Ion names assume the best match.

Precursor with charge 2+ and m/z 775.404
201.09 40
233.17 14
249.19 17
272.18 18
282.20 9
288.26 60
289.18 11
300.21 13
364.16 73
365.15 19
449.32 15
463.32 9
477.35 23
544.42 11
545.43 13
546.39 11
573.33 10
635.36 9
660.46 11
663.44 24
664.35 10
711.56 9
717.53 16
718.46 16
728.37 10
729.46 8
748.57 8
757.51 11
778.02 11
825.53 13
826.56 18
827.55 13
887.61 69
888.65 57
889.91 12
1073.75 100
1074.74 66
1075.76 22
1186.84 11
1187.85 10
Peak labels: 288.26 [y2]; 573.33 [y5]; 660.46 [y6]; 717.53 [y7]; 887.61 [y9]; 1073.75 [y10]; 1186.84 [y11]; 201.09 [b2]; 364.16 [b3]; 477.35 [b4]; 663.44 [b5]; 757.51 [y8-NH3]; 449.32 [a4]; 635.36 [a5]; 748.57 [a6]; 365.15 [b3 M+1]; 664.35 [b5 M+1]; 1074.74 [y10 M+1]; 1187.85 [y11 M+1]
Leading candidate: AEYIWIGGSGIDLR (confidence 0.99)
Formula: C71H108N18O21
Bond coverage: 8 of 13
Observed mass: 1548.793 Da
Order not fixed by the main ion series: A1-E2, I6-G7, G10-D12, L13-R14

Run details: The sample under study is from Arabidopsis thaliana. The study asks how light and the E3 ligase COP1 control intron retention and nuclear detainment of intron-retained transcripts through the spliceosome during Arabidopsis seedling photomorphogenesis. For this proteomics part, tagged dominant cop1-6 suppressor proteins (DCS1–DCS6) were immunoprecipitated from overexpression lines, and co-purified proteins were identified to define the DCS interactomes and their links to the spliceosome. Sample conditions: genotype: DCS4 overexpression (Flag tag); treatment: immunoprecipitation bait DCS4 (Flag tag). The proteins underwent trypsin digestion. For these measurements the instrument was Orbitrap Fusion and fragmentation was done by HCD. Fragments were measured at unit resolution, so match them within 0.5 m/z.